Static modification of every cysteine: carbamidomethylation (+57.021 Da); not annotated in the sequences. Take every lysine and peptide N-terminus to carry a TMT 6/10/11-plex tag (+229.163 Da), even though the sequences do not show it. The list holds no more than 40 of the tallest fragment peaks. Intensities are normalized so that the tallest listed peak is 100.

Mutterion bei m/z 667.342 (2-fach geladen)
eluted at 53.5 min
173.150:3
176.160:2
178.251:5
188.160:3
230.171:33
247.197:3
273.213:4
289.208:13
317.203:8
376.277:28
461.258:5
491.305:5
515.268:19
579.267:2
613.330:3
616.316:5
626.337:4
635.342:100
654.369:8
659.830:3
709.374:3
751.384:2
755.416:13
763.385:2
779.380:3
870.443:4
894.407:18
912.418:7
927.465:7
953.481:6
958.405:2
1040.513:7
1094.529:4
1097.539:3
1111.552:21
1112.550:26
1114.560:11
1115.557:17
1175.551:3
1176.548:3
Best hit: SM[+15.9949]DTYDK (0.99)
Calculated monoisotopic mass: 1332.6637 Da
Cleavages seen: 6 of 6
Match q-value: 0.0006
Protein match: Prevent-host-death family protein (Dhaf_4491, B8FWJ4)
Residues: 41-47
Neutral mass: 1332.669 Da
Order not fixed by the main ion series: none
Fragment ions:
635.342: precursor-CH4SO(2+)
230.171: cleaved tag
376.277: y1
515.268: b3-CH4SO
894.407: b6-CH4SO
755.416: y4
289.208: a1
654.369: y3
317.203: b1
953.481: y6-CH4SO
491.305: y2
616.316: b4-CH4SO
870.443: y5
779.380: b5-CH4SO
958.405: b6
579.267: b3

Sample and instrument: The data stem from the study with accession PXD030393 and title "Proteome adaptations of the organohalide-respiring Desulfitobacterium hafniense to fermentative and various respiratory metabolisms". Species sampled: Desulfitobacterium hafniense DCB-2. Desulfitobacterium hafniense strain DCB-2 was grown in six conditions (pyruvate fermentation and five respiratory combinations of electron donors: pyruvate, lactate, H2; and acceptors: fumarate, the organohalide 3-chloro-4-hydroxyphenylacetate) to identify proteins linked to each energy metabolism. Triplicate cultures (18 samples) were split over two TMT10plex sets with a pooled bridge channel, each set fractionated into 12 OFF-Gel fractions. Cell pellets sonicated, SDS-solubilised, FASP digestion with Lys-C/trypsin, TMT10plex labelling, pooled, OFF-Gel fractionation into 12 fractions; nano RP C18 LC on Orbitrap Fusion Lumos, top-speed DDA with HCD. Sample details: strain: DCB-2; material: cells; extract: OFF-Gel peptide fraction; fraction: 01. Digestion enzyme: trypsin. Fragmentation was carried out by HCD, with Orbitrap Fusion Lumos as the instrument.